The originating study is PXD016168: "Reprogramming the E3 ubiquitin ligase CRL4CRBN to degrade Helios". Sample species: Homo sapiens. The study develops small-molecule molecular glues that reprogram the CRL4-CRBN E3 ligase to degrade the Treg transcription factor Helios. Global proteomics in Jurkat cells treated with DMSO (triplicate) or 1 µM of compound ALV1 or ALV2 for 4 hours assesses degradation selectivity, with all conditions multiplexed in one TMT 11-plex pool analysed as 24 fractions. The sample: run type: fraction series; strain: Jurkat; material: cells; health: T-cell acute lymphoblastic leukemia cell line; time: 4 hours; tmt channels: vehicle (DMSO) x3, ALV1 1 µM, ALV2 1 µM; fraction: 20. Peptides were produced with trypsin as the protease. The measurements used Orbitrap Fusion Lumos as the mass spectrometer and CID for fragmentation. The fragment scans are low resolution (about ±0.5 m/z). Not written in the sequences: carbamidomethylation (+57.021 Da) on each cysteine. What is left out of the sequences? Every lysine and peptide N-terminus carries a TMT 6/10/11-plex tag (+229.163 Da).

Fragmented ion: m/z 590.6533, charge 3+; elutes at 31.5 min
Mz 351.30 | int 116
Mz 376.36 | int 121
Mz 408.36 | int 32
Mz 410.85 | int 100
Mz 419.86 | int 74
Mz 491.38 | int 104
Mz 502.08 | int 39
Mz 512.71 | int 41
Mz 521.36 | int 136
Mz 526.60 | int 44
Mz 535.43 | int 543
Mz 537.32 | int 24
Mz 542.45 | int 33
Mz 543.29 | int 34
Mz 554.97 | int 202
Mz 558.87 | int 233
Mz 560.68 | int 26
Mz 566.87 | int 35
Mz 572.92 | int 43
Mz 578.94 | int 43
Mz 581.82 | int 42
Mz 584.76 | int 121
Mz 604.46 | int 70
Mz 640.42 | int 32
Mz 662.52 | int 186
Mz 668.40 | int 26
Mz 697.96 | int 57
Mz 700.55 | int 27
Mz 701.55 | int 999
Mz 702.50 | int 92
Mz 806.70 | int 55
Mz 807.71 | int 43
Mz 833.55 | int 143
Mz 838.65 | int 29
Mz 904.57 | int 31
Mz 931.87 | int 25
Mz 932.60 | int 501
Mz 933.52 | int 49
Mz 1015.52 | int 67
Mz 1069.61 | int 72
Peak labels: 376.36 y1 +K; 491.38 y2 +D; 604.46 y3 +L; 701.55 y4 +P; 838.65 y5 +H; 419.86 y5 2+; 554.97 y8 2+ +GNV; 662.52 b4; 833.55 b6 +GN; 932.60 b7 +V; 1069.61 b8 +H; 535.43 b8 2+; 640.42 b10 2+ +PL; 697.96 b11 2+ +D; 351.30 y4 2+ or y7 3+; 584.76 parent-H2O 3+; 702.50 y4 isotope; 933.52 b7 isotope
Plausible peptides:
1. SETDGNVHPLDK [99%]
Modified residues: only the fixed ones | Calculated mass: 1768.9361 Da | Precursor error: +1.1 ppm | Intensity explained: 75% | Source protein: Microtubule-actin cross-linking factor 1, isoforms 1/2/3/4/5 (MACF1, Q9UPN3) | Residues whose order the peaks leave open: S1-D4, G5-N6